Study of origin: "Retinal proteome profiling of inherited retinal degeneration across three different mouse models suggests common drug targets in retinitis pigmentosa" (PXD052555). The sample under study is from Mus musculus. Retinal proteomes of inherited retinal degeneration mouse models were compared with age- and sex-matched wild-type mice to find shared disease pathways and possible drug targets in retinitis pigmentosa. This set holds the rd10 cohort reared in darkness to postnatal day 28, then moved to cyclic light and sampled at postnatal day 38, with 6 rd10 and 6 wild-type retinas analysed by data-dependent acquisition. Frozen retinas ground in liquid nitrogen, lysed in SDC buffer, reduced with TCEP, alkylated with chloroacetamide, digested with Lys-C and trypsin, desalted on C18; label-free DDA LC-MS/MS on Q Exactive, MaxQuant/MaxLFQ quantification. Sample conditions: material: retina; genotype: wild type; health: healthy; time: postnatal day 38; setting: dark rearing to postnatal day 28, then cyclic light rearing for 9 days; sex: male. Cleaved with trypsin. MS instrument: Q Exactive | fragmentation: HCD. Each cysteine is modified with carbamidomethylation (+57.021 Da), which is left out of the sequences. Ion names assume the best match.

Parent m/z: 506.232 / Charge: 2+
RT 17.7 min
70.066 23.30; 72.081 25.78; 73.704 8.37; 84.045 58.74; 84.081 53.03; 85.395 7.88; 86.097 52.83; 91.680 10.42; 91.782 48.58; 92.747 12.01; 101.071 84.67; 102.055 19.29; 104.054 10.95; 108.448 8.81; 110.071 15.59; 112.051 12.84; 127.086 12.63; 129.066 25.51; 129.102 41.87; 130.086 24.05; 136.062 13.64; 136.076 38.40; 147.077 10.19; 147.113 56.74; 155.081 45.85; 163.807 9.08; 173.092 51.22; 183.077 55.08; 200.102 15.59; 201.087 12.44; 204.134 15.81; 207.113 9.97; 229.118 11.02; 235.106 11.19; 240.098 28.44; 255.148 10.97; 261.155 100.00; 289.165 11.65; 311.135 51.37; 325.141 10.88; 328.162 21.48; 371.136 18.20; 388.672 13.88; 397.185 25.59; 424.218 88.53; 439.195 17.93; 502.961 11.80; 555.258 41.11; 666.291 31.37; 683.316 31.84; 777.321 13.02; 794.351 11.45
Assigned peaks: 147.113 y1 +K | 204.134 y2 +G | 261.155 y3 +G | 424.218 y4 +Y | 555.258 y5 +M | 683.316 y6 +Q | 201.087 b2 +EA | 129.102 y1-H2O | 130.086 y1-NH3 | 666.291 y6-NH3 | 794.351 y7-NH3 | 183.077 b2-H2O | 311.135 b3-H2O | 439.195 b4-H2O | 102.055 a1 | 173.092 a2 | 200.102 internal AQ | 328.162 internal AQQ | 84.045 E-H2O immonium | 84.081 K-NH3 immonium | 101.071 Q immonium | 104.054 M immonium | 136.076 Y immonium
Best candidate: EAQQMYGGK
ID confidence: very strong
Mods: none
Elemental formula: C42H66N12O15S
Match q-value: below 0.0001
From protein: Prostaglandin E synthase 2 (Ptges2, Q8BWM0)
Measured neutral mass: 1010.449 Da